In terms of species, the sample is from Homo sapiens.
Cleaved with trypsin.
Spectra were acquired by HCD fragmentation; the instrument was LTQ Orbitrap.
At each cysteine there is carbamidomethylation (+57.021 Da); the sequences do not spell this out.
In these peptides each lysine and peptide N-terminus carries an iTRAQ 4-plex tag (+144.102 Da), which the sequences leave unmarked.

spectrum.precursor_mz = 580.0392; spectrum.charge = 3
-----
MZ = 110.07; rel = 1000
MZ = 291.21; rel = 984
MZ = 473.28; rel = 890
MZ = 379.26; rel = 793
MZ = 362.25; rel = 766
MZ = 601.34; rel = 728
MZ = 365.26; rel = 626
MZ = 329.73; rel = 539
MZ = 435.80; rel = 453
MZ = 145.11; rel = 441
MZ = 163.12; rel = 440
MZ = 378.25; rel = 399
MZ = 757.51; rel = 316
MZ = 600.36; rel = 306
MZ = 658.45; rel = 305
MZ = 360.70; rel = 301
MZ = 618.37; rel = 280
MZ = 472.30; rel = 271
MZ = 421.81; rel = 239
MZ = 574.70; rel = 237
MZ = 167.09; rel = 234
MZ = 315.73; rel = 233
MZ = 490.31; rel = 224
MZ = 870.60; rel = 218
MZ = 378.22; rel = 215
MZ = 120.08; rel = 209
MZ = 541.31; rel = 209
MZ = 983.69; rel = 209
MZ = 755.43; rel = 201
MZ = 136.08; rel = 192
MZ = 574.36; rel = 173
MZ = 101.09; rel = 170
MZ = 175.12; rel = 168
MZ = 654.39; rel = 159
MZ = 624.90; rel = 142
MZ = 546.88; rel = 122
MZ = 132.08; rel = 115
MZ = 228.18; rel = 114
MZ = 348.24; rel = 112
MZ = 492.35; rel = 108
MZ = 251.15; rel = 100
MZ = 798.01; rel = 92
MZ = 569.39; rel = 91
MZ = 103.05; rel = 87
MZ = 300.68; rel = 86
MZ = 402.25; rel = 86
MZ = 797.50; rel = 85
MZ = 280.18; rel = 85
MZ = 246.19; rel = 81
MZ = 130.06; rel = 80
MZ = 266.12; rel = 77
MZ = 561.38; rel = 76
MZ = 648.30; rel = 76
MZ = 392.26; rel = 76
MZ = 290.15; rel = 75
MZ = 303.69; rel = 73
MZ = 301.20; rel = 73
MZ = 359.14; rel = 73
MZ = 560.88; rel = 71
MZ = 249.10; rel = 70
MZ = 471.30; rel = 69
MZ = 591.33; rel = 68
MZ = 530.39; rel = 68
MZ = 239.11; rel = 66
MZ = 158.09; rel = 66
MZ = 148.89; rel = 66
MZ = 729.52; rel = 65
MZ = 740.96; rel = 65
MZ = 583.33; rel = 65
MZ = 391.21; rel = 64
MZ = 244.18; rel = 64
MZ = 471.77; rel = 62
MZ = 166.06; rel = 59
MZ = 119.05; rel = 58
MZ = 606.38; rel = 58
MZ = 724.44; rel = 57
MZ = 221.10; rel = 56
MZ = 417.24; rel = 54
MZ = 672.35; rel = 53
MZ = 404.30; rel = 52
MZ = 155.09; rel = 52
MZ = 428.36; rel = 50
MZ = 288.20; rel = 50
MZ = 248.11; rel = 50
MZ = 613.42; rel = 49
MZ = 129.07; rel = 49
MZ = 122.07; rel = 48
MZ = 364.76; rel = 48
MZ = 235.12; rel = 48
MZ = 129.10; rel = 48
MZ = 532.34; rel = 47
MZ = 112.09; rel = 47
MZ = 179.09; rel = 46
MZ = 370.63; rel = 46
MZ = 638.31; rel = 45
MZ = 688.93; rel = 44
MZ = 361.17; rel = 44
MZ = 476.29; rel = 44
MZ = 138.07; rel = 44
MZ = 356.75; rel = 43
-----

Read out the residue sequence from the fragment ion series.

Precursor neutral mass is 1737.096 Da (m/z 580.0392, charge state 3+).

The y ions, taken from the C-terminus, build up from water plus a proton (19.018):
y1 291.21: +272.19 = K(+144.10)
y2 362.25: +71.04 = A
y3 490.31: +128.06 = Q
y4 618.37: +128.06 = Q
y5 755.43: +137.06 = H
Taking the last y ion from MH+ leaves 982.67 = a gap, not read here

b series, N-terminal residue first, counted from a proton (1.007):
b2 530.39: +529.38 = a gap, perhaps K(+144.10) + L/I, after taking off the terminal +144.10
b3 658.45: +128.06 = Q
b4 757.51: +99.06 = V
b5 870.60: +113.09 = L/I
b6 983.69: +113.09 = L/I

From these steps alone: [gap 529.38]QVLLHQQAK. Each L may be isoleucine.

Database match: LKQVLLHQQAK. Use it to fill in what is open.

(itraq4)-LK(itraq4) weighs 529.383, for the gap of 529.38.
Whole peptide: calculated 1737.099 Da, measured 1737.096.

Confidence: 0.99
Interpreted peaks: 291.21 is y1, 362.25 is y2, 490.31 is y3, 618.37 is y4, 755.43 is y5, 378.22 is y5²⁺, 740.96 is y10²⁺, 530.39 is b2, 658.45 is b3, 329.73 is b3²⁺, 757.51 is b4, 379.26 is b4²⁺, 870.60 is b5, 435.80 is b5²⁺, 983.69 is b6, 492.35 is b6²⁺, 560.88 is b7²⁺, 624.90 is b8²⁺, 688.93 is b9²⁺, 724.44 is b10²⁺, 472.30 is y3-H2O, 473.28 is y3-NH3, 600.36 is y4-H2O, 601.34 is y4-NH3, 729.52 is a4, 574.36 is parent-NH3³⁺, 251.15 is int LH, 266.12 is int HQ, 613.42 is int KQVL, 110.07 is imm H, 145.11 is whole tag, 561.38 is b7²⁺ M+1, 574.70 is parent-NH3³⁺ M+1